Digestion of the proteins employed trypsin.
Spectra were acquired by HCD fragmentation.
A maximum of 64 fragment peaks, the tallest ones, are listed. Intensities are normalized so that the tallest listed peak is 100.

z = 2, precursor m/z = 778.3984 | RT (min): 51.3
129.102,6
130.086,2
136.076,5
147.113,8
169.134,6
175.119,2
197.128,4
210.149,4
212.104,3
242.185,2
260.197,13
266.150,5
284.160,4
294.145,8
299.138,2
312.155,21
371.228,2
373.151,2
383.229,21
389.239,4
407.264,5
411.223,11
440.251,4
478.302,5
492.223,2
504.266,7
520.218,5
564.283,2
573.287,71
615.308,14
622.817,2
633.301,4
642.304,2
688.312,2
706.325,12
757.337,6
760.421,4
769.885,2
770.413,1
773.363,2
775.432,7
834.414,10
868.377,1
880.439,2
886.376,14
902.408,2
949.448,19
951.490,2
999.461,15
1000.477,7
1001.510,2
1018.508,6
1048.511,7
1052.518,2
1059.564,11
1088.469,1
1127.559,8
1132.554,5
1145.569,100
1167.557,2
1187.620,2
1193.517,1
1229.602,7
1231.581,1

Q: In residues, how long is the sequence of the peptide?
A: Its length is 14 residues.

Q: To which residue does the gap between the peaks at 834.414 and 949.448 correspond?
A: They sit 115.034 apart, and that matches aspartate (D) (residue mass 115.027).

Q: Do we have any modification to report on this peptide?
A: Yes. Modification list: cyclisation to pyroglutamate on the N-terminus.

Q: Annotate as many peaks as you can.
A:
- 1145.569: y10
- 573.287: y10^2
- 383.229: a4
- 312.155: b3
- 949.448: y8
- 260.197: y2
- 706.325: y6
- 411.223: b4
- 834.414: y7
- 1127.559: y10-H2O
- 147.113: y1
- 294.145: b3-H2O
- 1048.511: y9
- 504.266: y4
- 169.134: int(VP-CO)
- 129.102: y1-H2O
- 389.239: y3
- 284.160: a3
- 197.128: int(VP)
- 440.251: int(PVDK)
- 688.312: y6-H2O
- 642.304: int(PVDKSD)
- 371.228: y3-H2O
- 622.817: y11^2
- 130.086: y1-NH3
- 1167.557: b11
- 769.885: precursor-NH3^2
- 564.283: y10-H2O^2
- 1052.518: b10
- 242.185: y2-H2O

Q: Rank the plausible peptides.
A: {"[-17.0265]-QSLVPVDKSDDELK": 0.99}

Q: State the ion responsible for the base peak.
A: m/z 1145.569 corresponds to y10, i.e. the last 10 residues (PVDKSDDELK), charge 1+.